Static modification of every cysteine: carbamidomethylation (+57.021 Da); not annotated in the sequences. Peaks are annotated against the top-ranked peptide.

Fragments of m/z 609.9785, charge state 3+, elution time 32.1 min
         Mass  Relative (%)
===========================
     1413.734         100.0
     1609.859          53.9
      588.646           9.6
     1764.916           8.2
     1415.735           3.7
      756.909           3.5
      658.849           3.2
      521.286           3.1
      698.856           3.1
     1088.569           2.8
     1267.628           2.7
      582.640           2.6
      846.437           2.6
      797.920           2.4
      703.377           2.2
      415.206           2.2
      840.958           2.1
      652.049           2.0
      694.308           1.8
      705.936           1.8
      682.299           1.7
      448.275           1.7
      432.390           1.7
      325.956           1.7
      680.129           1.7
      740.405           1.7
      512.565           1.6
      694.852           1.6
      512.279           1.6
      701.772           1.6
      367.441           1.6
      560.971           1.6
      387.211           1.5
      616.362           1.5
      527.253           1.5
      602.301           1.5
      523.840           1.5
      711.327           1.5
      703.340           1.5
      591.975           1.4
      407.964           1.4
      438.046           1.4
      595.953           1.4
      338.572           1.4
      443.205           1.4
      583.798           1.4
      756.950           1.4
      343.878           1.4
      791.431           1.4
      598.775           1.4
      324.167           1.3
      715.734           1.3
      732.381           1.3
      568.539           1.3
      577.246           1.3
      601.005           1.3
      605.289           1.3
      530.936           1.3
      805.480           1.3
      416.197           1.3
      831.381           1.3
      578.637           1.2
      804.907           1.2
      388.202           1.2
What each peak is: y4 (448.275), y6 +PA (616.362), y10 (1088.569), y11^2+ +D (602.301), y12^2+ +L (658.849), y13 +P (1413.734), y14^2+ +V (756.909), y15 +P (1609.859), y16^2+ +A (840.958), y16^3+ (560.971), b4 (415.206), y13-NH3^2+ (698.856), precursor-CH4SO^3+ (588.646)
Proposed sequence: M[+15.9949]APVPLDDSNRPASLTK - 99%
Calculated monoisotopic mass: 1826.9196 Da | Precursor mass error: -3.3 ppm | Matched intensity: 67% | Cleavages seen: 9 of 16 | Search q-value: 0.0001 | Protein match: Bcl-2-associated transcription factor 1 (BCLAF1, Q9NYF8) | Residues: 551-567 | Protein's organism: Homo sapiens | Measured neutral mass: 1826.914 Da | Order not fixed by the main ion series: D8-R11, P12-A13, S14-K17

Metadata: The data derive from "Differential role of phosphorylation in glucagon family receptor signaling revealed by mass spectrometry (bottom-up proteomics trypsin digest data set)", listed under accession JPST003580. The sample is from Homo sapiens. The sample: strain: FreeStyle 293-F; material: cells; treatment: vehicle (DMSO); time: 10 min. The proteins underwent trypsin digestion.